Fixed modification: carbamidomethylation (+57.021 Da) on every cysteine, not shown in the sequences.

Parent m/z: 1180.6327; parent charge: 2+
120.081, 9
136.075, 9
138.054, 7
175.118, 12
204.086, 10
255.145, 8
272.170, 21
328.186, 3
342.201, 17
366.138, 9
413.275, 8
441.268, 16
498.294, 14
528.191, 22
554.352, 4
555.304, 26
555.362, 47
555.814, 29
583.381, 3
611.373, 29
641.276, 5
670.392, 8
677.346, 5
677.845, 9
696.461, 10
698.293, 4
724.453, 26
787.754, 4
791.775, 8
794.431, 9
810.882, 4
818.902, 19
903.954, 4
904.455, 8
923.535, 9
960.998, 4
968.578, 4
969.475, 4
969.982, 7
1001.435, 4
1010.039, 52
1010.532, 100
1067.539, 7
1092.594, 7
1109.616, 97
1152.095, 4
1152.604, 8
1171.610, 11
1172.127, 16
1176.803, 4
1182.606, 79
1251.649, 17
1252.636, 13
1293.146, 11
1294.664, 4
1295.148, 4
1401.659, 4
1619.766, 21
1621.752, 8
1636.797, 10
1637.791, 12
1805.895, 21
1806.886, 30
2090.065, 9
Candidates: {"ILDVIGLPGEEDWPRDVALPR": "99%"}
Mods: none; Chemical formula: C107H170N28O32; Monoisotopic mass: 2359.2536 Da; Precursor error: -1.2 ppm; Bond coverage: 12 of 20; Source protein: Cyclin-dependent kinase 6 (CDK6, Q00534); Position in protein: 231-251; Residues the ladder does not order: P8-E10, E11-D12, P14-D16, V17-L19
Fragment matches:
120.081, 9 "none"
136.075, 9 "none"
138.054, 7 "none"
175.118, 12 "y1"
204.086, 10 "none"
255.145, 8 "y2-NH3"
272.170, 21 "y2"
328.186, 3 "int LDV"
342.201, 17 "b3"
366.138, 9 "none"
413.275, 8 "a4"
441.268, 16 "b4"
498.294, 14 "none"
528.191, 22 "int PGEED"
554.352, 4 "b5"
555.304, 26 "none"
555.362, 47 "y5"
555.814, 29 "none"
583.381, 3 "a6"
611.373, 29 "b6"
641.276, 5 "none"
670.392, 8 "none"
677.346, 5 "y11 2+"
677.845, 9 "none"
696.461, 10 "a7"
698.293, 4 "none"
724.453, 26 "b7"
787.754, 4 "none"
791.775, 8 "none"
794.431, 9 "none"
810.882, 4 "none"
818.902, 19 "y14 2+"
903.954, 4 "y16 2+"
904.455, 8 "none"
923.535, 9 "y8"
960.998, 4 "none"
968.578, 4 "none"
969.475, 4 "none"
969.982, 7 "none"
1001.435, 4 "none"
1010.039, 52 "y18 2+"
1010.532, 100 "y18 2+ 13C"
1067.539, 7 "y19 2+"
1092.594, 7 "y9-NH3"
1109.616, 97 "y9"
1152.095, 4 "none"
1152.604, 8 "none"
1171.610, 11 "none"
1172.127, 16 "none"
1176.803, 4 "none"
1182.606, 79 "none"
1251.649, 17 "b12"
1252.636, 13 "none"
1293.146, 11 "none"
1294.664, 4 "none"
1295.148, 4 "none"
1401.659, 4 "none"
1619.766, 21 "y14-NH3"
1621.752, 8 "none"
1636.797, 10 "y14"
1637.791, 12 "y14 13C"
1805.895, 21 "b16"
1806.886, 30 "y16"
2090.065, 9 "none"

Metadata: Species sampled: Homo sapiens. Experimental condition: extract: whole proteome; method: triplex SILAC (light/medium/heavy), basic reversed-phase fractionation, Q Exactive; silac mix: light lenalidomide 1 uM, medium lenalidomide 10 uM, heavy DMSO; fraction: 19. The proteins had been digested by trypsin. Ion dissociation was performed by HCD.